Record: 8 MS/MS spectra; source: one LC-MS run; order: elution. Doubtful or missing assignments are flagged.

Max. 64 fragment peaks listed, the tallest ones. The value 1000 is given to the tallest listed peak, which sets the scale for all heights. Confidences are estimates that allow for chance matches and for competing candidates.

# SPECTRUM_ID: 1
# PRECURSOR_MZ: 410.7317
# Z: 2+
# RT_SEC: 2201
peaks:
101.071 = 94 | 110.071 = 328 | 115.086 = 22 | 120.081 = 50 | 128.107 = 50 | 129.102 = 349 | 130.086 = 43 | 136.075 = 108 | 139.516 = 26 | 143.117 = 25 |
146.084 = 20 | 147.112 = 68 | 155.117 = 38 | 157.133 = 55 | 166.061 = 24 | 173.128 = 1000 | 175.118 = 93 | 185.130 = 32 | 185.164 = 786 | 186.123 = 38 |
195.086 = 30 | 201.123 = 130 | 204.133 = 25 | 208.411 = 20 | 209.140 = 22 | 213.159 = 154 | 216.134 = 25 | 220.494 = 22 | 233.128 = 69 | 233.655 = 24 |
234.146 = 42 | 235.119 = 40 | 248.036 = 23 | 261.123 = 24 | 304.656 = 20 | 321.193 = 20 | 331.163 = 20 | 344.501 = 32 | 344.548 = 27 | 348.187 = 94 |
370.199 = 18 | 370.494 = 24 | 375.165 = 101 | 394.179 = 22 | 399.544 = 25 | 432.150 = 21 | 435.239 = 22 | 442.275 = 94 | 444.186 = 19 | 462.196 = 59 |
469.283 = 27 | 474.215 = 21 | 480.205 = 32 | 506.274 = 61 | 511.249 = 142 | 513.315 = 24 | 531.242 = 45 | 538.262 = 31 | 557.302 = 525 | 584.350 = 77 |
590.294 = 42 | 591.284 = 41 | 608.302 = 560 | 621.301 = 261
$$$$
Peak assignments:
129.102  y1-H2O
130.086  y1-NH3
136.075  Imm-Y
147.112  y1
185.164  a2
213.159  b2
216.134  y2-H2O
234.146  y2
304.656  y5^2+
331.163  y3-NH3
348.187  y3
375.165  internal PYN
462.196  internal PYNS
511.249  y4
590.294  y5-H2O
608.302  y5
Best hit: VLPYNSK (prob. 99%)
Modified residues: none
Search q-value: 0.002

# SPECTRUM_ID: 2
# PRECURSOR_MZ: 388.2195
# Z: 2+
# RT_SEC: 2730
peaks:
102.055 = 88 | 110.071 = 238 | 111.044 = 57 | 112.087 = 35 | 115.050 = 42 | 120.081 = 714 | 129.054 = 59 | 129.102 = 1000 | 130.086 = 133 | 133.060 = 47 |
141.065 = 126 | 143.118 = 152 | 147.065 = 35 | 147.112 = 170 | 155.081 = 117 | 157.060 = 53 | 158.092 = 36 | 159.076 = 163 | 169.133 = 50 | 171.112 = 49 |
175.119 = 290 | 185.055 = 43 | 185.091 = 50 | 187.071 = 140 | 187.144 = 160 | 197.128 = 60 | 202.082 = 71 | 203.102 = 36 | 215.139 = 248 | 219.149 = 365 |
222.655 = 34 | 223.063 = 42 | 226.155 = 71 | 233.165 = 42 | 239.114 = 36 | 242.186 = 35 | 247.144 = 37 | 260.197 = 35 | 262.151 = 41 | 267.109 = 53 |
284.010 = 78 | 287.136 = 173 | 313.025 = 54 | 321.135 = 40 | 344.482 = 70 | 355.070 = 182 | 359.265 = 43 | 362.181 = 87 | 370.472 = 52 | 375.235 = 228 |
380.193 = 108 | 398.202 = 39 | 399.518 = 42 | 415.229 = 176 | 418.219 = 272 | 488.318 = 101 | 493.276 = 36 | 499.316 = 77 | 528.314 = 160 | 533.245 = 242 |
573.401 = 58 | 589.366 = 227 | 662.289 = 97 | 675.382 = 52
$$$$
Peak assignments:
102.055  Imm-E
112.087  Imm-R-NH3
158.092  y1-NH3
159.076  a2
175.119  y1
187.071  b2
262.151  y2
375.235  y3
488.318  y4
589.366  y5
Best hit: GETLLSR (prob. 98%)
Modified residues: none
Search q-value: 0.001

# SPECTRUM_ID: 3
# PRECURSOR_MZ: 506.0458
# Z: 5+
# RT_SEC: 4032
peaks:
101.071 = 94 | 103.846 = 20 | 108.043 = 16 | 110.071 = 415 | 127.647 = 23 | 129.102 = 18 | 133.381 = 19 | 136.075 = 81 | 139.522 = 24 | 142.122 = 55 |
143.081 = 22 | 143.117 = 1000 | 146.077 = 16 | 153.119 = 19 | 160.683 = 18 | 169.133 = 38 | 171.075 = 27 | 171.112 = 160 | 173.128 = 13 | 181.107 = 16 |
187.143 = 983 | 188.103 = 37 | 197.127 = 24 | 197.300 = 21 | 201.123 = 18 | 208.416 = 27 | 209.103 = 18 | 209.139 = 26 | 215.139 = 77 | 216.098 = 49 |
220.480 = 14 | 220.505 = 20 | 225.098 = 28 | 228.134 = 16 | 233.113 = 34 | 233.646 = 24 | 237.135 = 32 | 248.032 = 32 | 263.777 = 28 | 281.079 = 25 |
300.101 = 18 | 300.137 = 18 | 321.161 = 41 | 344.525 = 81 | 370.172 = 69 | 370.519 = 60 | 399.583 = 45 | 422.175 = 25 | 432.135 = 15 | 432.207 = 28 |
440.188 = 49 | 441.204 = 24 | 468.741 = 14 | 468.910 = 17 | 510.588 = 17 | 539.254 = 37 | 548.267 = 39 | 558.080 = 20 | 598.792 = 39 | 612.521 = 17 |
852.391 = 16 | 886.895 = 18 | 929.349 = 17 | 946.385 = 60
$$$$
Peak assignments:
110.071  Imm-H
136.075  Imm-Y
143.117  a2
171.112  b2
181.107  internal AH-CO
187.143  internal IT-CO
188.103  internal NT-CO
197.127  internal IT-H2O
209.103  internal AH
209.139  internal HV-CO
215.139  internal IT
216.098  internal NT
225.098  internal SH
228.134  internal IN
233.113  y2
237.135  internal HV
370.172  y3
440.188  internal NTSH
441.204  y4
548.267  y9^2+
598.792  y10^2+
Best hit: GITINTSHVEYDTPTRHYAHVD (prob. 85%)
Modified residues: none
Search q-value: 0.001

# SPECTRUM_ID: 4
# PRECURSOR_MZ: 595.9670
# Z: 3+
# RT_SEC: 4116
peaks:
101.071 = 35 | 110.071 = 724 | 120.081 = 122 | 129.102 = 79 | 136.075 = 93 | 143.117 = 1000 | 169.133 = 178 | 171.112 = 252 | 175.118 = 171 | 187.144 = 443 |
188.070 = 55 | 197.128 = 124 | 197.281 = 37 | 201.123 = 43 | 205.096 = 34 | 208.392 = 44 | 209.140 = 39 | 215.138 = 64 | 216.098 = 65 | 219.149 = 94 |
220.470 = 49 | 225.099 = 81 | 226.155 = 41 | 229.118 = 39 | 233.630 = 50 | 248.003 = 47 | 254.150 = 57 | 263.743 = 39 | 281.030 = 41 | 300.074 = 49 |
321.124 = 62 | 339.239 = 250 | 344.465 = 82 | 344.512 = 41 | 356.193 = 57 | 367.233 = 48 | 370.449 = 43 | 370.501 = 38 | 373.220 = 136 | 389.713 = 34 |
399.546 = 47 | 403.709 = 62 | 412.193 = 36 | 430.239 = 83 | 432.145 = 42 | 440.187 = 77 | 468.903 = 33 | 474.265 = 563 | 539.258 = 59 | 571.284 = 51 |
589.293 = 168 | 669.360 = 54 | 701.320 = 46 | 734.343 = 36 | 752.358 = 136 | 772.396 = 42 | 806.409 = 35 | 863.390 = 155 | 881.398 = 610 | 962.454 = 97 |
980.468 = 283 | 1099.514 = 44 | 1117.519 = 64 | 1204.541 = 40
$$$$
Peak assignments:
110.071  Imm-H
136.075  Imm-Y
143.117  a2
171.112  b2
175.118  y1
187.144  internal IT-CO
197.128  internal IT-H2O
201.123  internal VE-CO
215.138  internal IT
225.099  internal SH
229.118  internal VE
254.150  b3-H2O
356.193  y3-NH3
367.233  b4-H2O
373.220  y3
403.709  b8^2+
474.265  y4
539.258  y14^3+
571.284  y5-H2O
589.293  y5
669.360  b7
701.320  y12^2+
734.343  y6-H2O
752.358  y6
806.409  b8
863.390  y7-H2O
881.398  y7
962.454  y8-H2O
980.468  y8
1099.514  y9-H2O
1117.519  y9
1204.541  y10
Best hit: GITINT[-18.0106]SHVEYDTPTR (prob. 75%); alternatively GITINTS[-18.0106]HVEYDTPTR (prob. 5%)
The site of the modification is ambiguous.

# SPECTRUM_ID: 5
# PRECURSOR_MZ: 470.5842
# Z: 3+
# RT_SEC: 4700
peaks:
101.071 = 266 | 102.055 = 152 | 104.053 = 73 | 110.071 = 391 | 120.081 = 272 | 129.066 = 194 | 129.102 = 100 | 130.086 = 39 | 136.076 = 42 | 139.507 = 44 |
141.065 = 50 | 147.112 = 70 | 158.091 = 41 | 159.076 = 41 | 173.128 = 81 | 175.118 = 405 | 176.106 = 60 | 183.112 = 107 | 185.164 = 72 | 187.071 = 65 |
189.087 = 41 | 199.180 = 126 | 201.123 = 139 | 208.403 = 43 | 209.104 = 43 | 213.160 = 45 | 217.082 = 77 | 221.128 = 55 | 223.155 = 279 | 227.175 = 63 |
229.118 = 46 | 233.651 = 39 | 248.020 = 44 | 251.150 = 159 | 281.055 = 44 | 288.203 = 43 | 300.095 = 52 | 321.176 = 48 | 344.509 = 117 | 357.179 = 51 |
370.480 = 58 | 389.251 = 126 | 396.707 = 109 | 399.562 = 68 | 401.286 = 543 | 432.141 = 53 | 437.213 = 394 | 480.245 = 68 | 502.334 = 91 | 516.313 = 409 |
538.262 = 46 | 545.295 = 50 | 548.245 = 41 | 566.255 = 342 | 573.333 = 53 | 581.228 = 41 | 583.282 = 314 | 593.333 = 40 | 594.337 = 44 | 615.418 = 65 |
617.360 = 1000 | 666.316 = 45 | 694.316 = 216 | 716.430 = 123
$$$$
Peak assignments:
101.071  Imm-Q
102.055  Imm-E
110.071  Imm-H
158.091  y1-NH3
159.076  internal AD-CO
173.128  internal VT-CO
175.118  y1
183.112  internal VT-H2O
187.071  internal AD
189.087  internal TD-CO
199.180  internal IL-CO
201.123  internal VT
217.082  internal TD
223.155  a2
227.175  internal IL
229.118  internal DI
251.150  b2
288.203  y2
357.179  internal EQV
401.286  y3
437.213  b4
516.313  y4
538.262  a5
548.245  b5-H2O
566.255  b5
617.360  y5
666.316  a6
694.316  b6
716.430  y6
Best hit: HIADEQVTDILR (prob. 99%)
Modified residues: none
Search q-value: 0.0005

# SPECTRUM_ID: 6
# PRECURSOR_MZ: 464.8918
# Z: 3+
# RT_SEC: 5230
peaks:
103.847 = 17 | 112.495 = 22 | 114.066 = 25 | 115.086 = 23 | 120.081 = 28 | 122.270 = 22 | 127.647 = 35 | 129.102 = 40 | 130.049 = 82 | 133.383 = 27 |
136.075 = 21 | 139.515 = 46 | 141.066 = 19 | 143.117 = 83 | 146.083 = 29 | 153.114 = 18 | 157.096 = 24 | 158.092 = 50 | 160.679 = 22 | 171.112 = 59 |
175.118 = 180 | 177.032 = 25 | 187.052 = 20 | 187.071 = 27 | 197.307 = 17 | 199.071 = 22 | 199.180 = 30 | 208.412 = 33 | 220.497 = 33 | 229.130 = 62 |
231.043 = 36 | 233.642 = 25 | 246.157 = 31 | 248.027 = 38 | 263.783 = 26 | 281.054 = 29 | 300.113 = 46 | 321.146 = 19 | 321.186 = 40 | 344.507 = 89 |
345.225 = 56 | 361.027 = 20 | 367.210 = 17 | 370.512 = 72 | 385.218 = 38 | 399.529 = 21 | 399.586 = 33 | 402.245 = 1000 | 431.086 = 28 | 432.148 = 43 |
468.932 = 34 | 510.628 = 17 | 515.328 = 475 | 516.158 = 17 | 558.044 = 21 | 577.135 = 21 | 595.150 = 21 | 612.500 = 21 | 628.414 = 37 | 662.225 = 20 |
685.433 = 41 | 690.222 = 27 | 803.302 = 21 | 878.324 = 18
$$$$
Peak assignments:
129.102  internal GV-CO
143.117  internal LG-CO
157.096  internal GV
158.092  y1-NH3
171.112  internal LG
175.118  y1
187.071  b2
229.130  y2-NH3
246.157  y2
345.225  y3
385.218  y4-NH3
402.245  y4
515.328  y5
577.135  b3-H2O
595.150  b3
628.414  y6
685.433  y7
690.222  b4-H2O
878.324  b6
Best hit: ADC[+305.0682]LGIIGVAR (prob. 90%)
Modified residues: glutathionylation on C3
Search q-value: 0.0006

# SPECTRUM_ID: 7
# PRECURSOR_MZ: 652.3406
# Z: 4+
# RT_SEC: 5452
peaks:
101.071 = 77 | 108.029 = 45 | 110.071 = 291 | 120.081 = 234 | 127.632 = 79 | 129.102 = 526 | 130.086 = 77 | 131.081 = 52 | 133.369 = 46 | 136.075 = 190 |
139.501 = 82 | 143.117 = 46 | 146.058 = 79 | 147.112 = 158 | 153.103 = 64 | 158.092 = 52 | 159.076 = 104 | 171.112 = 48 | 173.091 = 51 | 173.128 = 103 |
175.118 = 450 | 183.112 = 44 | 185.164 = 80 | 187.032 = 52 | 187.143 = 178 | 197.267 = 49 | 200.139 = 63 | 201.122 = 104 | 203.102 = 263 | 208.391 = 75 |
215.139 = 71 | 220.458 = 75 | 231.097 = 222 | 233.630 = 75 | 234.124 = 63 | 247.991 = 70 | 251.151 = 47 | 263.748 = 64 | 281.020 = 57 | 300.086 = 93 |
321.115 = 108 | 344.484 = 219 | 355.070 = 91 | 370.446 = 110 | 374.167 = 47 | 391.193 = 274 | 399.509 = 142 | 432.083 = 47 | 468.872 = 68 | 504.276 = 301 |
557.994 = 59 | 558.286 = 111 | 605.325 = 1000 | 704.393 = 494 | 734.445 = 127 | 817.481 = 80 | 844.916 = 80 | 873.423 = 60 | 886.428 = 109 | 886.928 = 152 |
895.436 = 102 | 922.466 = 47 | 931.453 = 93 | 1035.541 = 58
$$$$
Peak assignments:
101.071  Imm-Q
110.071  Imm-H
120.081  b2-H2O^2+
131.081  internal AS-CO
143.117  internal VA-CO
158.092  y1-NH3
159.076  internal AS
171.112  internal VA
173.128  internal VT-CO
175.118  y1
183.112  internal VT-H2O
187.143  internal TI-CO
201.122  internal VT
215.139  internal TI
251.151  internal HI
374.167  y3-NH3
391.193  y3
504.276  y4
558.286  b5
605.325  y5
704.393  y6
817.481  y7
844.916  b16^2+
886.428  b17-H2O^2+
886.928  b17-NH3^2+
895.436  b17^2+
922.466  b9
1035.541  b10
Best hit: KQVSDGVAHIHASFN[-17.0265]NTIVTITDR (prob. 20%); alternatively KQVSDGVAHIHASFNN[-17.0265]TIVTITDR (prob. 20%)
The site of the modification is ambiguous.

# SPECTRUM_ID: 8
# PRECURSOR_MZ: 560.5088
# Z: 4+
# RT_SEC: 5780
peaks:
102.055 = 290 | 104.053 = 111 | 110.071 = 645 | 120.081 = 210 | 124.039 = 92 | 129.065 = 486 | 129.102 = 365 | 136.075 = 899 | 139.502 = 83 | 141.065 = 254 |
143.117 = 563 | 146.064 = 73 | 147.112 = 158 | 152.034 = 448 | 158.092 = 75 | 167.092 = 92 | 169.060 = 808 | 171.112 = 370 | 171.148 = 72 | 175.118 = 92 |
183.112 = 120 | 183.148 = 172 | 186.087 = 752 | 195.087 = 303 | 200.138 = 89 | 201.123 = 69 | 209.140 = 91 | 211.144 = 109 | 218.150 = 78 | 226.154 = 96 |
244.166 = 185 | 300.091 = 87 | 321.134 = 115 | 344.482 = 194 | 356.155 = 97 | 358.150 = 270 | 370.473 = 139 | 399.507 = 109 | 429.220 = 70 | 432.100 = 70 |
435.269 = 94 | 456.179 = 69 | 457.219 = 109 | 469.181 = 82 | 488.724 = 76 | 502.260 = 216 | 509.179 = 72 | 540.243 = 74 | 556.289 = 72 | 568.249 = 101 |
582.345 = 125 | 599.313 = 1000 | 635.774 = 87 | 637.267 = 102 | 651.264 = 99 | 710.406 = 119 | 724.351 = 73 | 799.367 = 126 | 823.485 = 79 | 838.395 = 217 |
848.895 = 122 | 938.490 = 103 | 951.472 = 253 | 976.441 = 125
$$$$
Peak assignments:
102.055  Imm-E
104.053  Imm-M
110.071  Imm-H
129.102  y1-H2O
136.075  Imm-Y
147.112  y1
158.092  a2
167.092  internal GH-CO
169.060  b2-NH3
183.148  internal PL-CO
186.087  b2
195.087  internal GH
211.144  internal PL
226.154  y2-H2O
244.166  y2
356.155  internal PGSN
358.150  internal YGH
457.219  internal YGHV
502.260  y5
599.313  y6
651.264  b11^2+
799.367  y14^2+
848.895  y15^2+
938.490  y9
Best hit: GQYGHVVIDMYPLEPGSNPK + a calcium ion in place of two protons (+37.947 Da) (site open) (prob. 40%)

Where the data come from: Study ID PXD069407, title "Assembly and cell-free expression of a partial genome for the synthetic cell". A multicistronic plasmid carrying several genes relevant to a synthetic cell, forming a partial minimal genome, was expressed in the recombinant PURE cell-free system. Sample details: material: cell-free expression reaction (PURE system); time: 16 h at 37 °C; extract: tryptic digest. Proteolytic enzyme: trypsin. What were the spectra measured on? Q Exactive.